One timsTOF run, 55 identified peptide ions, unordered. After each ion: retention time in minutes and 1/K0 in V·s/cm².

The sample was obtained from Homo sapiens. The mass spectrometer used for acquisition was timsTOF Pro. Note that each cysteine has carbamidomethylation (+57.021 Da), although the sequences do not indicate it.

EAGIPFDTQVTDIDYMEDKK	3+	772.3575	71.7	0.984
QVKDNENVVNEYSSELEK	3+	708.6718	47.6	0.869
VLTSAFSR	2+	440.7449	35.1	0.800
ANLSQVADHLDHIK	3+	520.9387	45.6	0.805
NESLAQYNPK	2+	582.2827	29.8	0.909
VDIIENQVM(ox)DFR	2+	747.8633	60.2	1.016
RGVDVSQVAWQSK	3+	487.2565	39.5	0.810
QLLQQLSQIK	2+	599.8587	58.4	0.961
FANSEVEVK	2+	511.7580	29.4	0.884
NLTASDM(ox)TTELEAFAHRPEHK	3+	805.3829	45.1	0.983
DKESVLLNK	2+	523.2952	25.1	0.864
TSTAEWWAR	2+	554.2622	46.7	0.870
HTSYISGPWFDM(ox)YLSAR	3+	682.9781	74.7	0.884
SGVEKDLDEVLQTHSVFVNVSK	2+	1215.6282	72.4	1.313
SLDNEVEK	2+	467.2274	20.8	0.835
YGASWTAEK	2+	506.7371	29.9	0.817
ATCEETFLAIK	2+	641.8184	54.6	0.947
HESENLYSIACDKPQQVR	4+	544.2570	39.4	0.851
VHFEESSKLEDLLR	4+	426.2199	57.9	0.789
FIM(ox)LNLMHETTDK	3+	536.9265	59.1	0.827
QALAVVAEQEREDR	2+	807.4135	34.1	1.088
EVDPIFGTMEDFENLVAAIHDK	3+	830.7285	108.8	1.029
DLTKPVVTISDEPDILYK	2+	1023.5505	72.9	1.213
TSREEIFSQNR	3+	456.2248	24.5	0.780
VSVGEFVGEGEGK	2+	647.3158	49.1	0.930
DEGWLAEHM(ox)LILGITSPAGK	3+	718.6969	82.7	0.959
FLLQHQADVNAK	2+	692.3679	34.9	1.008
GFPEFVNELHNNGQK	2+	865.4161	55.5	1.142
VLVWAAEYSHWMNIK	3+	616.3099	80.2	0.875
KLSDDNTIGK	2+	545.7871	15.5	0.868
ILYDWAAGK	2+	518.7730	52.9	0.855
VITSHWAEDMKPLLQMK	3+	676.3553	66.4	0.969
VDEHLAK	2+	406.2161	5.7	0.771
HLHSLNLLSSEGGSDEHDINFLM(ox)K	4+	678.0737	61.1	0.962
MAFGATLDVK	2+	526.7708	54.9	0.874
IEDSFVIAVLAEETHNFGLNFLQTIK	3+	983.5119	111.5	1.051
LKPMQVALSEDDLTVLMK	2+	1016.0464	80.7	1.241
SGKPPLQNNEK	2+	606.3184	1.0	0.891
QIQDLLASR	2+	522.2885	48.3	0.865
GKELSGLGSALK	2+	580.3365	35.4	0.905
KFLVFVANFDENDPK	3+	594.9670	69.8	0.887
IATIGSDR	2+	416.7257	21.3	0.778
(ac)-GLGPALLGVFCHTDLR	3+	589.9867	77.3	0.872
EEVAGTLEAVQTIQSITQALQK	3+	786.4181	103.1	0.980
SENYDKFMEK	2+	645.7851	31.7	0.939
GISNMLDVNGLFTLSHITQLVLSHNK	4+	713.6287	105.2	0.951
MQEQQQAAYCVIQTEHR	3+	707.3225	39.5	0.946
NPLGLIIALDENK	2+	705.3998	86.0	1.037
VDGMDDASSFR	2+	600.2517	38.6	0.904
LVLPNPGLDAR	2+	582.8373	58.1	0.934
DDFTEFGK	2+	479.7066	44.3	0.819
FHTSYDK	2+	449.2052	10.1	0.787
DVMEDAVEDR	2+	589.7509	41.0	0.871
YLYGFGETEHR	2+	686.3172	41.2	1.012
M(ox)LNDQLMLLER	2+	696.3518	66.4	0.990